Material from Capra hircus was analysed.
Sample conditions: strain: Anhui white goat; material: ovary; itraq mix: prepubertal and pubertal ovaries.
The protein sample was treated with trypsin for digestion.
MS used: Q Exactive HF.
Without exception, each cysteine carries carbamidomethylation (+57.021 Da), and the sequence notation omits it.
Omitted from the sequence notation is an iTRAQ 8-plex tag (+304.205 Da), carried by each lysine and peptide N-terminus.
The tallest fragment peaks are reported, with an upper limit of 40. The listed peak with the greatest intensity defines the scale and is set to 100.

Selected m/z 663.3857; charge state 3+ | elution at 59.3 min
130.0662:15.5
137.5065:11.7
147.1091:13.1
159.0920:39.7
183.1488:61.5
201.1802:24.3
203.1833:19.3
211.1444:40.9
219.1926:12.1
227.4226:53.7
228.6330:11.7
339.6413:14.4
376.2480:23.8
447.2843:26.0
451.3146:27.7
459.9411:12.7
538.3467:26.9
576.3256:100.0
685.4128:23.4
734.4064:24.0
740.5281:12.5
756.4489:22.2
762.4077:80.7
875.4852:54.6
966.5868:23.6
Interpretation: AAEWLFPLAFSK, confident
Modifications: only the fixed ones; Elemental formula: C83[13C]14H146N20[15N]2O22; Explained intensity: 74%; Backbone bonds with an ion: 10 of 11; Taxon: Capra hircus; Order taken from the database: P7-L8
Marked peaks:
  159.0920 imm. W
  183.1488 PL-CO internal
  211.1444 PL internal
  376.2480 b1
  447.2843 b2
  451.3146 y1
  538.3467 y2
  576.3256 b3
  685.4128 y3
  734.4064 a4
  756.4489 y4
  762.4077 b4
  875.4852 b5
  966.5868 y6